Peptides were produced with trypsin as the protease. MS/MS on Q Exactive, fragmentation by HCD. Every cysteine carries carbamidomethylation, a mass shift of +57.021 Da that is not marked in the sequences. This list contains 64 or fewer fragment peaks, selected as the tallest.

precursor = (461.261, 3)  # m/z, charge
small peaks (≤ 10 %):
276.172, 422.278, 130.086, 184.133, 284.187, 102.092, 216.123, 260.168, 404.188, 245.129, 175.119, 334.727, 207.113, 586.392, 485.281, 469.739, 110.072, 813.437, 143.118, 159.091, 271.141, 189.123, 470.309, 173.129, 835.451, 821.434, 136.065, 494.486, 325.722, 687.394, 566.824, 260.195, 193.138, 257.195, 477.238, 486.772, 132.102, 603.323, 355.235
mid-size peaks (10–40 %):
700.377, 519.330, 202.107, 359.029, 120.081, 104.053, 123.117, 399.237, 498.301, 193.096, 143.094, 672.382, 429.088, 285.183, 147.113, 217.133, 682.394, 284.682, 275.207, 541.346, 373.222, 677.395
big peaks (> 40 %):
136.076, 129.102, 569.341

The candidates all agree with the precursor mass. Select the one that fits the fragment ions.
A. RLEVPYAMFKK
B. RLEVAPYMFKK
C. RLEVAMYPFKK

C, that is, RLEVAMYPFKK.

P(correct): 99%
Identified fragments: 104.053 immonium M, 120.081 immonium F, 129.102 y1-H2O, 130.086 y1-NH3, 136.076 immonium Y, 147.113 y1, 217.133 int PF-CO, 245.129 int PF, 257.195 y2-H2O, 260.168 y4++, 275.207 y2, 276.172 b5-H2O++, 373.222 int PFK, 399.237 b3, 422.278 y3, 470.309 a4, 498.301 b4, 519.330 y4, 541.346 a5, 569.341 b5, 672.382 a6, 682.394 y5, 700.377 b6, 813.437 y6